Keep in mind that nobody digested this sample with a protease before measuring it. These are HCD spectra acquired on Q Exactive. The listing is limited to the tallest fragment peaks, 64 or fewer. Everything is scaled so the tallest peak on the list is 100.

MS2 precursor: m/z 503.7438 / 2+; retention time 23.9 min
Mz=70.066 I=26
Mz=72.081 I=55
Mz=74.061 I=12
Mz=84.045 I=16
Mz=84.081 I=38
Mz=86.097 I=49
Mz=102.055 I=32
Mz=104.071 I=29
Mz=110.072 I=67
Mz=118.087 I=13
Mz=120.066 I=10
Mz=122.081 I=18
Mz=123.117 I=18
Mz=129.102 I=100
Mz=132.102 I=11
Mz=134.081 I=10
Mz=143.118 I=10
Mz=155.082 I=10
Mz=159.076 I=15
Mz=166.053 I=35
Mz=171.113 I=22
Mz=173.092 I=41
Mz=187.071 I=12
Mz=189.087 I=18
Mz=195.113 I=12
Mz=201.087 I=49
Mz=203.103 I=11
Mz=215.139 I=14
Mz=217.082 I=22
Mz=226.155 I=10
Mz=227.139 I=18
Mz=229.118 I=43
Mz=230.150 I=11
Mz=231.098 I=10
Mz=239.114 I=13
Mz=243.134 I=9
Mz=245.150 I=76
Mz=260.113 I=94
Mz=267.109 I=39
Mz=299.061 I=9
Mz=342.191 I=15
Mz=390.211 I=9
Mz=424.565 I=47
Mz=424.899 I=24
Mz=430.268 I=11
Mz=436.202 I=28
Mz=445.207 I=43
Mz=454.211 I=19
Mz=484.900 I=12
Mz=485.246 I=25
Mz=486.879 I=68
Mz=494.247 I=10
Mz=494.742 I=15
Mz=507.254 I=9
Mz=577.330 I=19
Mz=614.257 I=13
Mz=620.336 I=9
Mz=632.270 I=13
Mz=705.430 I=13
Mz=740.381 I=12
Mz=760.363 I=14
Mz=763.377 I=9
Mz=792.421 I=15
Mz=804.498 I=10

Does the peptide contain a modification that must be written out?
No modification to report.

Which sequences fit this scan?
#1 HEYTTKEV, probability 0.99

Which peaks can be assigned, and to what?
{"imm(V)": 72.081, "imm(T)": 74.061, "imm(E-H2O)": 84.045, "imm(K-NH3)": 84.081, "imm(E)": 102.055, "imm(H)": 110.072, "y1": 118.087, "y2-H2O": 229.118, "a2": 239.114, "b2": 267.109, "b7-H2O(2+)": 436.202, "b7(2+)": 445.207, "prec-H2O(2+)": 494.742, "b5-H2O": 614.257, "b5": 632.270, "y6": 740.381, "b6": 760.363}

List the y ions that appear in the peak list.
y1 and y6.